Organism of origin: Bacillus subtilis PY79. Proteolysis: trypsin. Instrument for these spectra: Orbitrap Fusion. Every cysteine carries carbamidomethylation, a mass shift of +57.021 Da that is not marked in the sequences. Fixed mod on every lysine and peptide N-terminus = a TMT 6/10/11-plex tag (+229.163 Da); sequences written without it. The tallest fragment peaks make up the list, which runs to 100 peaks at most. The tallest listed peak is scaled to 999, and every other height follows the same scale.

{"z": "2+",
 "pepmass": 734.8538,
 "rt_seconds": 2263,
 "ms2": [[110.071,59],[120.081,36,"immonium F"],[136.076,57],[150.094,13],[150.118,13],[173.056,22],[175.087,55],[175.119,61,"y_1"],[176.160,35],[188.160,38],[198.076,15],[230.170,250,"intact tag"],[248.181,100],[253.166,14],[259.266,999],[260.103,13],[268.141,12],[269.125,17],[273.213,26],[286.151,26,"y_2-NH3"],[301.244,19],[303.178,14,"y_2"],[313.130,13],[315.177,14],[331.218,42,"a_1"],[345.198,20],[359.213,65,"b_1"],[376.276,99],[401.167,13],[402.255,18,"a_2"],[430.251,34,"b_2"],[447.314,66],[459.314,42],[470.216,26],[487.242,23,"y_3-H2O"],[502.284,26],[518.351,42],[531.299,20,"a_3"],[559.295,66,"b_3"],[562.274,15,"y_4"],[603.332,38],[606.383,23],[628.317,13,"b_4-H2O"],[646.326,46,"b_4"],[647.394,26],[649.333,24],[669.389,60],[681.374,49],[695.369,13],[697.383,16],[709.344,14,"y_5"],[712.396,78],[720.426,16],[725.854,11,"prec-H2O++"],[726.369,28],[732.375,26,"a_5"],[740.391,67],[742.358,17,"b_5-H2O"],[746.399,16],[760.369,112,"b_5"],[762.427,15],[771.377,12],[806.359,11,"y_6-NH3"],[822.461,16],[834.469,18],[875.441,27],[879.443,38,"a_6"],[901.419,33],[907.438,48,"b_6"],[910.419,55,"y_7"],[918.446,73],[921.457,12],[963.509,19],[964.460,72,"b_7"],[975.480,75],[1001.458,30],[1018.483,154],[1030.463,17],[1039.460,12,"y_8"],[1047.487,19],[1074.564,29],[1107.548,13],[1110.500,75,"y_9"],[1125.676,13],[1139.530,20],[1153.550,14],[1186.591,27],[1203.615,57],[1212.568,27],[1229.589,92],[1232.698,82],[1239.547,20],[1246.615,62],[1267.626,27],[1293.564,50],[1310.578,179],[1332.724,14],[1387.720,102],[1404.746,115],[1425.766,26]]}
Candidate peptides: {"EAESNFGW[+15.9949]QR": 0.90}
Modified residues: oxidation on W8 | Formula: C61[13C]4H94N17[15N]O21 | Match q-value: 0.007 | Protein match: Spore coat protein SA (cotSA, P46915)